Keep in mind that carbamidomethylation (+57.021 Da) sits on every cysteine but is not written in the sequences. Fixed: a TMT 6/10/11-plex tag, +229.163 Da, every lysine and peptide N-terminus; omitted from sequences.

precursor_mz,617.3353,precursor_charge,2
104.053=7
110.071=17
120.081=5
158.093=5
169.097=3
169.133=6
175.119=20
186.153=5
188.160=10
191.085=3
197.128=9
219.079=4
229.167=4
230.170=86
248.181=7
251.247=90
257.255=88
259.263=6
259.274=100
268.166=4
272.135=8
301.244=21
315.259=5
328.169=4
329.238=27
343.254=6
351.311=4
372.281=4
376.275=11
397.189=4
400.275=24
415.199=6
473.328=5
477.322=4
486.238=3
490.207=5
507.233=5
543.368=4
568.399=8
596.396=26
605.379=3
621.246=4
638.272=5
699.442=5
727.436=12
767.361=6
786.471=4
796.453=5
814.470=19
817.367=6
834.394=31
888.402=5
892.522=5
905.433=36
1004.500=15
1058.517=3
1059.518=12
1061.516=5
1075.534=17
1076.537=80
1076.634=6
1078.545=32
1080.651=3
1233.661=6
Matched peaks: y1 (175.119), y4 (507.233), y5 (638.272), y7 (834.394), y8 (905.433), b1 (329.238), b2 (400.275), b4 (596.396), b5 (727.436), b6 (814.470), y1-NH3 (158.093), y2-NH3 (272.135), y4-NH3 (490.207), y5-NH3 (621.246), y7-NH3 (817.367), y8-NH3 (888.402), b6-H2O (796.453), a1 (301.244), a2 (372.281), a4 (568.399), a5 (699.442), a6 (786.471), p (1233.661), internal-APV (268.166), internal-PVM (328.169), internal-PVMS (415.199), M immonium (104.053), cleaved tag (230.170)
Sequences that fit:
  VAPVMSMNR (almost certain)
Mods: only the fixed ones
Monoisotopic mass: 1232.6572 Da
Error: -1.0 ppm
Explained intensity: 40%
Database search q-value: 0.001
Neutral mass: 1232.656 Da

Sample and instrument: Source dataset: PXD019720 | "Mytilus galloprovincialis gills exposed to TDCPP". The sample analysed here came from Mytilus galloprovincialis. The sample: run type: fraction series; material: gills; mixed conditions: control, solvent control (acetone) and TDCPP 10 µg/L at 7 and 28 days; extract: high pH reversed-phase peptide fraction; fraction: fraction 7. Digestion protease: trypsin. Instrument = LTQ Orbitrap Elite.